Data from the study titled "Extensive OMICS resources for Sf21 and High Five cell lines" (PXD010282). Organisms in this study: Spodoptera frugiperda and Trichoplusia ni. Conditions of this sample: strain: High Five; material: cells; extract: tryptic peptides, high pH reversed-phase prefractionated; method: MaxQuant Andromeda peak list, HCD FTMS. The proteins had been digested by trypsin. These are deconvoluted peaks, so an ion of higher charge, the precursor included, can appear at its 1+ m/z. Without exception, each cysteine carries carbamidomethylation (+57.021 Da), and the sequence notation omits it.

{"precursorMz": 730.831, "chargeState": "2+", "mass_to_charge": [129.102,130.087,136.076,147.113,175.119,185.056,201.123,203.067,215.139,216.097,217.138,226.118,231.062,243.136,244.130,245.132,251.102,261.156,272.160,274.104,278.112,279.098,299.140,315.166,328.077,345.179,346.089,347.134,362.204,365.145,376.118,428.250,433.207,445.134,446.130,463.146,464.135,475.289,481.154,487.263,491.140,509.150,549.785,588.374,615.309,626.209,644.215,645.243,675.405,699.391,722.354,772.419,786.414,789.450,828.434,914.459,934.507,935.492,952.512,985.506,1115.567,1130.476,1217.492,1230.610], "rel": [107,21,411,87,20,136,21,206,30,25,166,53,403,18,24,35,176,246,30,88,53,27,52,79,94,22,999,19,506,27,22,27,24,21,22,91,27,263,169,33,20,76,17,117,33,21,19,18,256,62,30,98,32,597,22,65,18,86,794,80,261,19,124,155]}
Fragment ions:
| m/z | ion |
|---|---|
| 129.102 | y1-H2O |
| 130.087 | y1-NH3 |
| 136.076 | imm. Y |
| 147.113 | y1 |
| 201.123 | internal-SL |
| 203.067 | a2 |
| 215.139 | internal-LT |
| 216.097 | internal-TN |
| 231.062 | b2 |
| 244.130 | y2-NH3 |
| 251.102 | internal-DY-CO |
| 261.156 | y2 |
| 278.112 | internal-YN |
| 279.098 | internal-DY |
| 315.166 | internal-NSL |
| 328.077 | b3-H2O |
| 345.179 | y3-NH3 |
| 346.089 | b3 |
| 347.134 | internal-YNS-H2O |
| 362.204 | y3 |
| 365.145 | internal-YNS |
| 428.250 | internal-NSLL |
| 475.289 | y4 |
| 481.154 | a4 |
| 491.140 | b4-H2O |
| 509.150 | b4 |
| 588.374 | y5 |
| 675.405 | y6 |
| 772.419 | y7-NH3 |
| 789.450 | y7 |
| 934.507 | y8-H2O |
| 935.492 | y8-NH3 |
| 952.512 | y8 |
| 1115.567 | y9 |
| 1230.610 | y10 |
Best match: DDDYYNSLLTNK (99%)
PTMs: none | Theoretical neutral mass: 1459.6467 Da | Matched intensity: 83% | Bonds covered: 10 of 11 | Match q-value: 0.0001 | Observed mass: 1459.647 Da